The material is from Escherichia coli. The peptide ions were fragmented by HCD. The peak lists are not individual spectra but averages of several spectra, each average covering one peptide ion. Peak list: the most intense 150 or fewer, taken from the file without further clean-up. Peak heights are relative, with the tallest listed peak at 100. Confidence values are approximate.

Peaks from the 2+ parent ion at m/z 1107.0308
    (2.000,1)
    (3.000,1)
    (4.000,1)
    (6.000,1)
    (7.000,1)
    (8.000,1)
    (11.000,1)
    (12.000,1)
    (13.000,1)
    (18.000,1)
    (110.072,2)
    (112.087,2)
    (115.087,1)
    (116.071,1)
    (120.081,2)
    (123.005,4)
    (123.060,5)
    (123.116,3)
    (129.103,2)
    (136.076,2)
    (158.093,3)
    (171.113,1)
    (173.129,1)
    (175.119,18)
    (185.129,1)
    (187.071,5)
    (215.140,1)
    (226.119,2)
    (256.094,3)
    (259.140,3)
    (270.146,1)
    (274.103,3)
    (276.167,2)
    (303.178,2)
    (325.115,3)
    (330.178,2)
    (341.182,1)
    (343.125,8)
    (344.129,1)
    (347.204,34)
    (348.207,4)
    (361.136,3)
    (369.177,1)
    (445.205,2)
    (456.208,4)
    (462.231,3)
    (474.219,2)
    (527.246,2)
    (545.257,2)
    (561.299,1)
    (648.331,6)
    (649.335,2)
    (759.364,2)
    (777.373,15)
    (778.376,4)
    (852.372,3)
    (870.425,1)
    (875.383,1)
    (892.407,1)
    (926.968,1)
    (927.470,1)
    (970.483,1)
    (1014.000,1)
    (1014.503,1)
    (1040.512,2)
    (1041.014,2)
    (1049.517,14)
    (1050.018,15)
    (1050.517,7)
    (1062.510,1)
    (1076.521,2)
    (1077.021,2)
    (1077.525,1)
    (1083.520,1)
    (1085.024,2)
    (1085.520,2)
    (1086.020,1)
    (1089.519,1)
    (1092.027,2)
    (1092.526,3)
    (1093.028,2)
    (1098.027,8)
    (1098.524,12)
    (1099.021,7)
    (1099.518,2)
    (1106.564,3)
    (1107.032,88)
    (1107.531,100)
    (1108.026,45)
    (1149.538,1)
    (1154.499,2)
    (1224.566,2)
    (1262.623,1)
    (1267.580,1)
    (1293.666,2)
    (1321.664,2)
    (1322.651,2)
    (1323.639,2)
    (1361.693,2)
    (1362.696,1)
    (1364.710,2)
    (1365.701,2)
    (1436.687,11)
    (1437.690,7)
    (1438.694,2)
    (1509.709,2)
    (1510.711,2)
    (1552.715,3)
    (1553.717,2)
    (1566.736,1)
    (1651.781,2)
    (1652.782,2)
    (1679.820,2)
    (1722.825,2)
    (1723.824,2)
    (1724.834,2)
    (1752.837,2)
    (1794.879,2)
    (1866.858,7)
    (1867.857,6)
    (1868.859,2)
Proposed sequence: DASSIAVGEVISAVDESVDATR and a sodium ion in place of a proton (+21.982 Da), position not fixed by the fragments - 99%
Protein: HTH-type transcriptional regulator IscR (iscR, P0AGK8)
Position in protein: 70-91
Fragment matches: 112.087 Imm-R-NH3, 158.093 y1-NH3, 171.113 AV internal, 175.119 y1, 185.129 IA internal, 187.071 b2, 256.094 b3-H2O, 259.140 y2-NH3, 274.103 b3, 276.167 y2, 330.178 y3-NH3, 343.125 b4-H2O, 344.129 b4-H2O isotope, 347.204 y3, 348.207 y3 isotope, 361.136 b4, 445.205 y4-NH3, 456.208 b5-H2O, 462.231 y4, 474.219 b5, 527.246 b6-H2O, 545.257 b6, 561.299 y5, 648.331 y6, 649.335 y6 isotope, 759.364 y7-H2O, 777.373 y7, 778.376 y7 isotope, 852.372 b9, 870.425 y17++, 892.407 y8, 926.968 y18++, 927.470 y18++ isotope, 970.483 y19++, 1014.000 y20++, 1014.503 y20++ isotope, 1040.512 y21-H2O++, 1041.014 y21-H2O++ isotope, 1049.517 y21++, 1050.018 y21++ isotope, 1050.517 y21++ 2nd isotope, 1062.510 y10, 1098.027 parent-H2O++, 1098.524 parent-NH3++, 1099.021 parent-NH3++ isotope, 1099.518 parent-NH3++ 2nd isotope, 1107.032 parent++, 1107.531 parent++ isotope, 1108.026 parent++ 2nd isotope, 1149.538 y11, 1262.623 y12, 1293.666 a14, 1321.664 b14, 1322.651 b14 isotope, 1323.639 b14 2nd isotope, 1361.693 y13, 1362.696 y13 isotope, 1436.687 b15, 1437.690 b15 isotope, 1438.694 b15 2nd isotope, 1552.715 y15-NH3, 1553.717 y15-NH3 isotope, 1651.781 y16-NH3, 1652.782 y16-NH3 isotope, 1722.825 y17-NH3, 1723.824 y17-NH3 isotope, 1724.834 y17-NH3 2nd isotope, 1866.858 b19, 1867.857 b19 isotope, 1868.859 b19 2nd isotope